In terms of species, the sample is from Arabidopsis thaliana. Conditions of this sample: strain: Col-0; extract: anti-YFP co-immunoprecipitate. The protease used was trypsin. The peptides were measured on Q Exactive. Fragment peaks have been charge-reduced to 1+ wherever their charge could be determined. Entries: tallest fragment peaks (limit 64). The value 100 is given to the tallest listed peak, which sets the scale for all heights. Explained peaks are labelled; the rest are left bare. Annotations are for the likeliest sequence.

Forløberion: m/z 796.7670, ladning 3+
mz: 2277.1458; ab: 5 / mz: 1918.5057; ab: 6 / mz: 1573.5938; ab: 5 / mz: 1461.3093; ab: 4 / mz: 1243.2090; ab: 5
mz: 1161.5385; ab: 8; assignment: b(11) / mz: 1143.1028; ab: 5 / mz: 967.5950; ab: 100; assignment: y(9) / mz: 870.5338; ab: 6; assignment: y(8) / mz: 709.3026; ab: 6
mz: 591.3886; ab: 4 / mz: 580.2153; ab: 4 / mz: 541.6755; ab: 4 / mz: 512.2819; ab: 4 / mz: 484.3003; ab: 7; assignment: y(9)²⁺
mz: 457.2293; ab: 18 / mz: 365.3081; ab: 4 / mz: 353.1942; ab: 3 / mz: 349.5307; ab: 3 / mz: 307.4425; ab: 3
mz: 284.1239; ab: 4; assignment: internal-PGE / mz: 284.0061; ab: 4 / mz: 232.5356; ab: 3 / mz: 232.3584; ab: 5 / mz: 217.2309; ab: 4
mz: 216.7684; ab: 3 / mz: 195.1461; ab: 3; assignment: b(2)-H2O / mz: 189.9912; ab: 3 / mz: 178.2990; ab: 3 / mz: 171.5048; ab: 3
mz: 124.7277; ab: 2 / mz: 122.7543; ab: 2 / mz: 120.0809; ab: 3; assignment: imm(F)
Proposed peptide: VLVSEEGM[Oxidation]SNVFLPGELIGLLR
ID confidence: possible
Neutral mass: 2387.279 Da